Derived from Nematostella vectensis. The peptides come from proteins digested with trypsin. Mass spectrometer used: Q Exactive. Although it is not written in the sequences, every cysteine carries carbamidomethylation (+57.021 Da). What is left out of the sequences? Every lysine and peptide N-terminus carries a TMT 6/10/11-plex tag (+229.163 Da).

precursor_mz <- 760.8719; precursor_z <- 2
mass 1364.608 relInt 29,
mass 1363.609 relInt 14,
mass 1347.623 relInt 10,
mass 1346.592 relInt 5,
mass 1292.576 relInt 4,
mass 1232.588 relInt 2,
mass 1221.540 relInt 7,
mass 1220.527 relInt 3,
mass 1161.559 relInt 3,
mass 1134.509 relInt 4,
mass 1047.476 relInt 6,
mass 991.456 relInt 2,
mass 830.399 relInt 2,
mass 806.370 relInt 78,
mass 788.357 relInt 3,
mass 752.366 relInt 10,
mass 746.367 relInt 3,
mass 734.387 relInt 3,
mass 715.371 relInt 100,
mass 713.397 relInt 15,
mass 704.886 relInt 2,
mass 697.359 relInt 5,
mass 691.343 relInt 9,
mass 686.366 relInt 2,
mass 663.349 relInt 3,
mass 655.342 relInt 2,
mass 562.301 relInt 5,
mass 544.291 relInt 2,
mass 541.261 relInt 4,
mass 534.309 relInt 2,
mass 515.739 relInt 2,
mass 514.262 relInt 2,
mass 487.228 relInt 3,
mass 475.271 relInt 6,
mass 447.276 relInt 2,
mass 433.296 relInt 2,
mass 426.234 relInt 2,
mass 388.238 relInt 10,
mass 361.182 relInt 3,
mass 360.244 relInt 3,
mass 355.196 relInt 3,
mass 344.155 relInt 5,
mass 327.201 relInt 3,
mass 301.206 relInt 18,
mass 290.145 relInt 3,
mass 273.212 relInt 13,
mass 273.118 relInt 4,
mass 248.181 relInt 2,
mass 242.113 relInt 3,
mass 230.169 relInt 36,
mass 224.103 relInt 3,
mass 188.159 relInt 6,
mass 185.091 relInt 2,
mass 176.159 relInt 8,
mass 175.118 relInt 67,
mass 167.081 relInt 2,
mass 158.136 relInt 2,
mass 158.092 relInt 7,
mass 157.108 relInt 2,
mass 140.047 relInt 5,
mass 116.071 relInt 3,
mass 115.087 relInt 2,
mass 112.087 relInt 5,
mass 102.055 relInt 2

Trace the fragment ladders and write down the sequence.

The precursor, m/z 760.8719 with charge state 2+, has neutral mass 1519.729 Da.

y series (read from the C-terminus; start 19.018, water plus a proton):
y1 175.118: +156.100 = R
y2 290.145: +115.027 = D
y3 361.182: +71.037 = A
y 715.371: +354.189 = unidentified residues
y 830.399: +115.028 = D
y 1220.527: +390.128 = unidentified residues
Interval from the last y ion to the full peptide (MH+): 300.21 = A with the terminal +229.16

Series: b; read from: N-terminus; start: a proton (1.007):
b1 301.206: +300.199 = A with the terminal +229.16
b2 388.238: +87.032 = S
b3 475.271: +87.033 = S
b4 562.301: +87.030 = S
b5 691.343: +129.042 = E
b6 806.370: +115.027 = D
b 1047.476: +241.106 = unidentified residues

Between the cleavages of b 1047.476 and y 361.182, by the precursor mass: 113.09 = L/I

Sequence with mass gaps: ASSSED<241.106>LADR. Any L could be I.

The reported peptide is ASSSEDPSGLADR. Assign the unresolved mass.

PSG weighs 241.106, for the gap of 241.106.
The whole peptide comes to 1519.732 Da, against 1519.729 measured.

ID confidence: 0.99
Interpreted peaks:
715.37: y_7
806.37: b_6
175.12: y_1
230.17: tag ion
301.21: b_1
273.21: a_1
388.24: b_2
691.34: b_5
158.09: y_1-NH3
1047.48: b_9
475.27: b_3
112.09: imm R-NH3
697.36: y_7-H2O
344.16: y_3-NH3
562.30: b_4
273.12: y_2-NH3
541.26: internal PSGLAD
242.11: internal PSG
355.20: internal PSGL
1220.53: y_12
360.24: a_2
663.35: a_5
788.36: b_6-H2O
361.18: y_3
290.15: y_2
224.10: internal PSG-H2O
426.23: internal PSGLA
830.40: y_8
447.28: a_3
157.11: y_1-H2O
167.08: internal PS-H2O
534.31: a_4
185.09: internal PS
544.29: b_4-H2O
514.26: y_5-NH3
102.06: imm E